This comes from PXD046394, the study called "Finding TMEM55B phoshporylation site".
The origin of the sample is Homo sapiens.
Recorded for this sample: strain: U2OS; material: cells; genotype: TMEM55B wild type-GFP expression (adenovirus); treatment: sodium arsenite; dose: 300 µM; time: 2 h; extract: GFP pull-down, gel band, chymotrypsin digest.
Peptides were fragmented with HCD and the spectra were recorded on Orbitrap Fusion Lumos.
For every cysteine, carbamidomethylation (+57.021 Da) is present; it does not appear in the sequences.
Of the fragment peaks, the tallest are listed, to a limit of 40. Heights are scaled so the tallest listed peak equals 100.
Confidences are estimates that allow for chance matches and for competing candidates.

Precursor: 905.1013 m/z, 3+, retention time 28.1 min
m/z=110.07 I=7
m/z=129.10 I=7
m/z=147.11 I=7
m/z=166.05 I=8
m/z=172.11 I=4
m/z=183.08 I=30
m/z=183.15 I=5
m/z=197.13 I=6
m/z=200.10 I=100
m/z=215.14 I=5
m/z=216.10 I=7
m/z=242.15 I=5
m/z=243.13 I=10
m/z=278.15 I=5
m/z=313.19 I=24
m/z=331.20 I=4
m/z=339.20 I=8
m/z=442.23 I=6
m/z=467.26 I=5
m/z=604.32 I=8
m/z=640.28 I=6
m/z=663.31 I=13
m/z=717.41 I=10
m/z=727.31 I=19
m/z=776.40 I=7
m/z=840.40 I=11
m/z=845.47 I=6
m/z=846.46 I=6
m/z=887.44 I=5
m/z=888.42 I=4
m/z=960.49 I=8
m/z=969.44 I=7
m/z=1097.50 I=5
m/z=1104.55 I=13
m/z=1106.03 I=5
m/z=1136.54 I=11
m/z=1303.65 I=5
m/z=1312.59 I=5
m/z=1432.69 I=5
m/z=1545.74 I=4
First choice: AQLEPLQQHLQDSQQEISSM(ox)QMK
Confidence: 90%
Competing matches: AQLEPLQQHLQDSQQEISSMQM(ox)K 5%
The site of the modification is ambiguous.
Modifications: oxidation on M20; Chemical formula: C112H185N33O41S2; Calculated monoisotopic mass: 2712.2847 Da; Bonds covered: 11 of 22
Fragment assignments for the leading candidate: H immonium = 110.07, y1-H2O = 129.10, y1 = 147.11, a2 = 172.11, b2-NH3 = 183.08, b2 = 200.10, internal LE-CO = 215.14, internal SQ = 216.10, internal QL = 242.15, internal LE = 243.13, y2 = 278.15, b3 = 313.19, internal PLQ = 339.20, b4 = 442.23, internal PLQQ = 467.26, internal PLQQH = 604.32, y5 = 640.28, y6-CH4SO = 663.31, y6 = 727.31, y7-CH4SO = 776.40, y7 = 840.40, y8 = 969.44, y9 = 1097.50, y19²⁺ = 1136.54, y11 = 1312.59